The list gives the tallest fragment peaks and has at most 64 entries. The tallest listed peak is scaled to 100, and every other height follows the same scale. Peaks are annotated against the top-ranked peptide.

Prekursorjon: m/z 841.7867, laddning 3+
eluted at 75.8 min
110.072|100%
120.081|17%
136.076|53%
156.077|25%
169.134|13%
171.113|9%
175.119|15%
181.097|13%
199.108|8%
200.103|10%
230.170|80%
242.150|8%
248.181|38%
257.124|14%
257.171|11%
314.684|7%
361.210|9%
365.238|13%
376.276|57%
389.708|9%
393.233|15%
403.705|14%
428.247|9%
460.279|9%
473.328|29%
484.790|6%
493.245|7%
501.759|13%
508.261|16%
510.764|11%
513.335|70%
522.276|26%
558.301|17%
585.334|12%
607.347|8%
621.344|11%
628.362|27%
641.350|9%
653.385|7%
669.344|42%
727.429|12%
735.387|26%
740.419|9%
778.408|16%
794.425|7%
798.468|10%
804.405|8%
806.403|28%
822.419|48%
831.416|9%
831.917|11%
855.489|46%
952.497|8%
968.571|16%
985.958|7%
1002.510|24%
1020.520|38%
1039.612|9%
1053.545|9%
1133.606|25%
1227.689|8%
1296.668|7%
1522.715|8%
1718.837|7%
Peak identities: 376.276: y1 +K[TMT6plex] | 513.335: y2 +H | 257.171: y2²⁺ | 628.362: y3 +D | 314.684: y3²⁺ | 727.429: y4 +V | 798.468: y5 +A | 855.489: y6 +G | 428.247: y6²⁺ | 968.571: y7 +I | 484.790: y7²⁺ | 1039.612: y8 +A | 1227.689: y10 +ST | 393.233: b1 +[TMT6plex]-Y | 508.261: b2 +D | 621.344: b3 +L | 735.387: b4 +N | 822.419: b5 +S | 1020.520: b7 +PT | 1133.606: b8 +L | 1296.668: b9 +Y | 794.425: y13-NH3²⁺ | 804.405: b5-H2O | 1002.510: b7-H2O | 365.238: a1 | 171.113: internal IG | 181.097: internal PT-H2O | 199.108: internal PT | 242.150: internal AIG | 110.072: immonium H | 136.076: immonium Y | 230.170: cleaved tag
Proposed peptide: [TMT6plex]-YDLNSPTLYSTAIGAVDHK[TMT6plex] (prob. 0.99)
PTMs: a TMT 6/10/11-plex tag on the N-terminus and a TMT 6/10/11-plex tag on K19 | Formula: C108[13C]8H181N25[15N]2O35 | Monoisotopic mass: 2522.3422 Da | Error: -1.6 ppm | Intensity explained: 63% | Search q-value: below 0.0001 | Neutral mass: 2522.338 Da | Order not fixed by the main ion series: P6-T7, S10-T11

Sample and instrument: In terms of species, the sample is from Equus caballus. Proteolysis: trypsin. The peptides were measured on Q Exactive HF.